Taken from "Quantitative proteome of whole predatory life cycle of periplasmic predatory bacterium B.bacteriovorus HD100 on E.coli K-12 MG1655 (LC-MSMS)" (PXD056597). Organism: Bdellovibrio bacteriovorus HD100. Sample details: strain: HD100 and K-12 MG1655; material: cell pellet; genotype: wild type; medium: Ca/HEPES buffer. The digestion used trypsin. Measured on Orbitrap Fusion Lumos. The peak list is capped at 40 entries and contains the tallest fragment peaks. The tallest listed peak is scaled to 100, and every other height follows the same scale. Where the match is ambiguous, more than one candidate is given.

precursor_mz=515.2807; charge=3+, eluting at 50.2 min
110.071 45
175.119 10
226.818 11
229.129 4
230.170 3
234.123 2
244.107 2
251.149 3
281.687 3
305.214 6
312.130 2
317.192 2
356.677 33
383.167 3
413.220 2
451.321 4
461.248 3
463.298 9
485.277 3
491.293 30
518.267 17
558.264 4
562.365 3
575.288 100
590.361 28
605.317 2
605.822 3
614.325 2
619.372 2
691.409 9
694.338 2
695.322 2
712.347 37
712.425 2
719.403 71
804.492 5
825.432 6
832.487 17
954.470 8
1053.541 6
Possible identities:
1. [+304.2071]-WVEIHGGGSAAR: 99%
Elemental formula: C62[13C]7H107N19[15N]2O19; Calculated monoisotopic mass: 1542.8228 Da; Matched intensity: 93%; Backbone bonds with an ion: 9 of 11; Organism: Bdellovibrio bacteriovorus; Observed mass: 1542.820 Da; Order not fixed by the main ion series: G8-S9
Labelled peaks:
ion	m/z
y1	175.119
y3	317.192
y5	461.248
y6	518.267
y7	575.288
y8	712.347
y8(2+)	356.677
y9	825.432
y9(2+)	413.220
y10	954.470
y11	1053.541
b1	491.293
b2	590.361
b3	719.403
b4	832.487
b5(2+)	485.277
b9(2+)	614.325
y2-NH3	229.129
y7-NH3	558.264
y8-H2O	694.338
y8-NH3	695.322
b9-H2O(2+)	605.317
a1	463.298
a2	562.365
a3	691.409
a4	804.492
internal-IH	251.149
immonium H	110.071
tag ion	305.214